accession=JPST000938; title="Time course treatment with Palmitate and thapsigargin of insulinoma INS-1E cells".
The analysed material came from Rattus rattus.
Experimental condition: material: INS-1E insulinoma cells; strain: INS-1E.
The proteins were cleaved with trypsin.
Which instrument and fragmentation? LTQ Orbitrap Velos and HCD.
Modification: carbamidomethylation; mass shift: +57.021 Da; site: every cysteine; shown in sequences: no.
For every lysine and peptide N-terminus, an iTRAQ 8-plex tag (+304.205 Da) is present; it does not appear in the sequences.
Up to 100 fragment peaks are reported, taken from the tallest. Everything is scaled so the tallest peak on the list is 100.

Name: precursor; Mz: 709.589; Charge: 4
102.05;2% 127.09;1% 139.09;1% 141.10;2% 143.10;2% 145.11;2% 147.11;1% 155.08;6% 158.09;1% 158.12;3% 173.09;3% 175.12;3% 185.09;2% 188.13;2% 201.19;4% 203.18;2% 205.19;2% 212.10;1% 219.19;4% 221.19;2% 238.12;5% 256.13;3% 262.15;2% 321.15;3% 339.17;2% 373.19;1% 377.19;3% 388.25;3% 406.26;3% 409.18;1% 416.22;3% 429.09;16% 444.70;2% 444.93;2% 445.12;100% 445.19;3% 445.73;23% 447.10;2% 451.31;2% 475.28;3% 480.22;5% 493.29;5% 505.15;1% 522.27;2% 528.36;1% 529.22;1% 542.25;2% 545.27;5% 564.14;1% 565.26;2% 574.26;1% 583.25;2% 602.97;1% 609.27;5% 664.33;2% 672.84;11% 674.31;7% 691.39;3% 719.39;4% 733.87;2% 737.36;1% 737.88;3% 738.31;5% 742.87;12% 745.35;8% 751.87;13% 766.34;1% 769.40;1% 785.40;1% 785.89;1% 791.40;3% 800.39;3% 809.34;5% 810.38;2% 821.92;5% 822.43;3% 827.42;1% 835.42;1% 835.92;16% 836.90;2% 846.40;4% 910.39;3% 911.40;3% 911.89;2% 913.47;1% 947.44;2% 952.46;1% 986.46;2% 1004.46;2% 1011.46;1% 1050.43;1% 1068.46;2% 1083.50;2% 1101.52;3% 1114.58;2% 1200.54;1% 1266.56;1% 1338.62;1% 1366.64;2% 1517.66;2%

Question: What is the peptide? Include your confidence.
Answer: TSPEPQREDASPAPGTTAEEAM[Oxidation]SR (99%)

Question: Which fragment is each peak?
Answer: b13(2+) (835.92), b11(2+) (751.87), b11-H2O(2+) (742.87), b9(2+) (672.84), y7-CH4SO (745.35), y6-CH4SO (674.31), y5 (609.27), y6 (738.31), y7 (809.34), internal ASP-H2O (238.12), b2 (493.29), y5-CH4SO (545.27), y4 (480.22), y8-CH4SO (846.40), b4 (719.39), b12(2+) (800.39), y4-CH4SO (416.22), internal ASP (256.13), y8 M+1 (911.40), a4 (691.39), b12-H2O(2+) (791.40), y8 (910.39), b1 (406.26), y1 (175.12), y11-CH4SO (1101.52), b2-H2O (475.28), y10-CH4SO (1004.46), b9-NH3(2+) (664.33), imm E (102.05), y2 (262.15), y9-CH4SO (947.44), y10 (1068.46), y11(2+) (583.25), y11-H2O(2+) (574.26), y3 (409.18), y10-H2O (1050.43), internal PEPQRE (737.36), b13-NH3(2+) (827.42), y9 (1011.46), y1-NH3 (158.09)